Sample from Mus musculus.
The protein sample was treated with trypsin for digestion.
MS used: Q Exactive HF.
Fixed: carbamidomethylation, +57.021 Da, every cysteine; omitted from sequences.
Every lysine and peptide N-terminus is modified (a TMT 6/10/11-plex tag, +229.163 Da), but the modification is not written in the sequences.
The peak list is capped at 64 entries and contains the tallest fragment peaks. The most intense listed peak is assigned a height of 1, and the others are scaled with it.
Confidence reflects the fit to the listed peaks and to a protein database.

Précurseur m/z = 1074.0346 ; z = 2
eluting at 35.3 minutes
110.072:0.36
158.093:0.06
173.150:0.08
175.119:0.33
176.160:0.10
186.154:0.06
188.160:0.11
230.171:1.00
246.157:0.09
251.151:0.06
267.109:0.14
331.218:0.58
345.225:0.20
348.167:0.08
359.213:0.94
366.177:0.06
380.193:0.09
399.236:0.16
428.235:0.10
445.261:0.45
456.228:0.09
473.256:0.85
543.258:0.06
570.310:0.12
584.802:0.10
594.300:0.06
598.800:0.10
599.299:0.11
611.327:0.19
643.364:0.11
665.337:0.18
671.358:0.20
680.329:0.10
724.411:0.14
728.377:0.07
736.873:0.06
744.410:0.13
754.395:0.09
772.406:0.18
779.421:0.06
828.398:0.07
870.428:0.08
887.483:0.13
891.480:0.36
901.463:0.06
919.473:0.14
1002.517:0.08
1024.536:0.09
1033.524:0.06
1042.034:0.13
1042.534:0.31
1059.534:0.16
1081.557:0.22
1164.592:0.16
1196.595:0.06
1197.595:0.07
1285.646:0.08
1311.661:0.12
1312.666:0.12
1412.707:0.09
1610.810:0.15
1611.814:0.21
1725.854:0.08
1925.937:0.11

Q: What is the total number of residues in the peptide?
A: Peptide length = 16 residues.

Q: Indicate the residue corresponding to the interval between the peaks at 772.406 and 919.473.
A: A residue mass of 147.068, that of phenylalanine (F), matches the observed gap of 147.067.

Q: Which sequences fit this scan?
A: ENPTTFM[Oxidation]GHYLHEVAR
Reliability: 99%

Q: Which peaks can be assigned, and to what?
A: immonium H 110.072, y1-NH3 158.093, y1 175.119, whole tag 230.171, y2 246.157, LH internal 251.151, HE internal 267.109, a1 331.218, y3 345.225, HEV-H2O internal 348.167, b1 359.213, HEV internal 366.177, LHE internal 380.193, a2 445.261, b2-NH3 456.228, b2 473.256, YLHE internal 543.258, b3 570.310, y5-NH3 594.300, y5 611.327, a4 643.364, b4 671.358, y6 724.411, a5 744.410, b5-H2O 754.395, b5 772.406, b12-H2O^2 828.398, y7 887.483, a6 891.480, b6-H2O 901.463, b6 919.473, b7-CH4SO 1002.517, y8 1024.536, p-CH4SO^2 1042.034, p-CH4SO^2 isotope 1042.534, b8-CH4SO 1059.534, y9 1081.557, y10-CH4SO 1164.592, b9-CH4SO 1196.595, b9-CH4SO isotope 1197.595, y11-CH4SO 1311.661, y11-CH4SO isotope 1312.666, y12-CH4SO 1412.707, y14-CH4SO 1610.810, y14-CH4SO isotope 1611.814

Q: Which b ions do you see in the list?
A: b1, b2, b3, b4, b5 and b6.

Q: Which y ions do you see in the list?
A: y1, y2, y3, y5, y6, y7, y8 and y9.